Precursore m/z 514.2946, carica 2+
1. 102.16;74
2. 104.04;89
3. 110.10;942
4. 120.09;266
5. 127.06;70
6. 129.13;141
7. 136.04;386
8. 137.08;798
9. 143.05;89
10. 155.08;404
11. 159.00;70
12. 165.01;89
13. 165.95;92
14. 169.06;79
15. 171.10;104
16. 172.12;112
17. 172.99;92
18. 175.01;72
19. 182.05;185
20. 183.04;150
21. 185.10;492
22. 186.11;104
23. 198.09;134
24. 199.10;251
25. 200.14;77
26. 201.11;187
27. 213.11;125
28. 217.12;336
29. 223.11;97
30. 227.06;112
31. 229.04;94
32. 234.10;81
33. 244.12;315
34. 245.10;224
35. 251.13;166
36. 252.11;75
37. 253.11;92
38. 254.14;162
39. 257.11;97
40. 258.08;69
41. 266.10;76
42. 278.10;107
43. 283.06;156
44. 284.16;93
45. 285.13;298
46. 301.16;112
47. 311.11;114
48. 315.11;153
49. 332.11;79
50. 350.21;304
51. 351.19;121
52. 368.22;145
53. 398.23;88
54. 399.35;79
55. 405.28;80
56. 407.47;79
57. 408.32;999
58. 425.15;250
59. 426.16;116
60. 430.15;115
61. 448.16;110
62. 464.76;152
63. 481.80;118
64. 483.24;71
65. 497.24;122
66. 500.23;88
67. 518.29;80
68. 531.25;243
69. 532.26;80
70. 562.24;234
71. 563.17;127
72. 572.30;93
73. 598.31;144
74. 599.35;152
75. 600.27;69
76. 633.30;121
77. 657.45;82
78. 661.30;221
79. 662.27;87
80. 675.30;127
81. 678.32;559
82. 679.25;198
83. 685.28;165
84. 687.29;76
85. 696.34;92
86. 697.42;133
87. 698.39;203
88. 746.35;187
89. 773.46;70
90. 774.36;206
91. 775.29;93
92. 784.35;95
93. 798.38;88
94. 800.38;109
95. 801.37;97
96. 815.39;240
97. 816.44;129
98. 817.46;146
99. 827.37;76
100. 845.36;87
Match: VLHFYNVK(+8) [0.99]
Formula: C44[13C]6H74N10[15N]2O11; Calculated mass: 1026.5742 Da; Mass error: +0.4 ppm; Bond coverage: 6 of 7; From protein: Protein transport protein Sec24C (SEC24C, P53992); Organism: Homo sapiens; Neutral mass: 1026.575 Da; Residues the ladder does not order: V1-L2
Annotation:
m/z 408.32: y6++
m/z 110.10: imm(H)
m/z 137.08: y1-H2O
m/z 678.32: y5
m/z 185.10: a2
m/z 155.08: y1
m/z 136.04: imm(Y)
m/z 350.21: b3
m/z 120.09: imm(F)
m/z 531.25: y4
m/z 815.39: y6
m/z 661.30: y5-NH3
m/z 774.36: b6
m/z 679.25: y5 isotope
m/z 254.14: y2
m/z 368.22: y3
m/z 816.44: y6 isotope
m/z 213.11: b2
m/z 497.24: b4
m/z 775.29: b6 isotope
m/z 798.38: y6-NH3
m/z 662.27: y5-NH3 isotope
m/z 532.26: y4 isotope
m/z 332.11: b3-H2O
m/z 266.10: y4++

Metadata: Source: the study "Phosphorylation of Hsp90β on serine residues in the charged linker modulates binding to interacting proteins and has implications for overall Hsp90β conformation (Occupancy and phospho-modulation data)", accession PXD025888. The origin of the sample is Homo sapiens. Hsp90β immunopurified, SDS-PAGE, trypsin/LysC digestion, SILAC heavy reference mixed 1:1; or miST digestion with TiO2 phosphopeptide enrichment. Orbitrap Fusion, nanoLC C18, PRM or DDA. Run on Orbitrap Fusion. Fragment masses are of low resolution, good to about 0.5 m/z.